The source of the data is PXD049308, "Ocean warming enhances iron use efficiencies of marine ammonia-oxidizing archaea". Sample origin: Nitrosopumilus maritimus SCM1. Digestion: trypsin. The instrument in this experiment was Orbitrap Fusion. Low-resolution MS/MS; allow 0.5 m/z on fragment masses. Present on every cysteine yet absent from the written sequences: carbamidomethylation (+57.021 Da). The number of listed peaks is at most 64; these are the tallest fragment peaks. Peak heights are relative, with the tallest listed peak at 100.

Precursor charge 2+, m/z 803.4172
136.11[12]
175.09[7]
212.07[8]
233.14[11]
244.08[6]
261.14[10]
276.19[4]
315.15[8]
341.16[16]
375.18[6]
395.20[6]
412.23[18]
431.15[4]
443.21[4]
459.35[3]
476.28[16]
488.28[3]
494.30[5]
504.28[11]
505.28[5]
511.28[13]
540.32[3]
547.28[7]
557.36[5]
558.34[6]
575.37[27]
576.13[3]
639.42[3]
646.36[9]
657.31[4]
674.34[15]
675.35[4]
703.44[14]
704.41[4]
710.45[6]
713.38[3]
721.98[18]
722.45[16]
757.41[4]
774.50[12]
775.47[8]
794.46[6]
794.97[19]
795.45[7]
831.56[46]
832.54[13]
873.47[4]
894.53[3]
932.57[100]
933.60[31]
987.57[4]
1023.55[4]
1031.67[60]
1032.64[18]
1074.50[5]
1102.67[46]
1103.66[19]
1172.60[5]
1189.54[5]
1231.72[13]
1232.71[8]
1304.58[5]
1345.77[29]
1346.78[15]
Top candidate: YPNEAVTGAQVTVTR
ID confidence: firm
Precursor mass error: +2.5 ppm | Intensity explained: 73% | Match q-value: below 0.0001 | Protein: Small ribosomal subunit protein eS8 (rps8e, A9A203) | Position in protein: 32-46 | Taxon: Nitrosopumilus maritimus | Neutral mass: 1604.820 Da | Residues whose order the peaks leave open: Q10-V13
Interpreted peaks: y1 175.09 | y2 276.19 | y6 703.44 | y7 774.50 | y8 831.56 | y9 932.57 | y10 1031.67 | y11 1102.67 | y12 1231.72 | y13 1345.77 | y14++ 721.98 | b2 261.14 | b3 375.18 | b4 504.28 | b6 674.34 | b7 775.47 | y4-NH3 459.35 | b6-NH3 657.31 | a2 233.14 | a5 547.28 | a6 646.36 | y4 or a4 476.28 | y5 or b5 575.37 | prec-H2O++ 794.46 | b6 iso1 675.35 | y6 iso1 704.41 | y8 iso1 832.54 | y9 iso1 933.60 | y10 iso1 1032.64 | y11 iso1 1103.66 | y12 iso1 1232.71 | y13 iso1 1346.78